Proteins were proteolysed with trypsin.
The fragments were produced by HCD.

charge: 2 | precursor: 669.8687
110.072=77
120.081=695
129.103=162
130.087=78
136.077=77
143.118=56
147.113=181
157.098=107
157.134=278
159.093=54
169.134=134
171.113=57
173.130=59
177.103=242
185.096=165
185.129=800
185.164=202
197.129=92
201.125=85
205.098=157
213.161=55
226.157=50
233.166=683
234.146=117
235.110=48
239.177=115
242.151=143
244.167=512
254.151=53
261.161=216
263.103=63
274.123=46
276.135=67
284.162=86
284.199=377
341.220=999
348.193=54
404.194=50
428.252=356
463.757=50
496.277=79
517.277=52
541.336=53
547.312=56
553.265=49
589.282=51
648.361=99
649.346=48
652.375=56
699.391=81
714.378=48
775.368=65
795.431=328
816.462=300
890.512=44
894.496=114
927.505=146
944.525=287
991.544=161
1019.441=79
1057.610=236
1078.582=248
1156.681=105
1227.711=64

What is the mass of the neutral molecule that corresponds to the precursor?
Evaluating 2 × (m/z − 1.00728) gives 1337.723 Da.

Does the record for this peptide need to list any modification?
No modification to report.

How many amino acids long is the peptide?
The peptide has 12 residues.

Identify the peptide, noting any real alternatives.
FISPVFTSLAEK, 99%

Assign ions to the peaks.
147.113 y1, 547.312 y5, 648.361 y6, 795.431 y7, 894.496 y8, 991.544 y9, 496.277 y9^2+, 1078.582 y10, 261.161 b2, 348.193 b3, 129.103 y1-H2O, 130.087 y1-NH3, 233.166 a2, 284.162 internal-SPV, 120.081 immonium F

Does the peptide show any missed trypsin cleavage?
The peptide contains none.

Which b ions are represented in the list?
b2 and b3.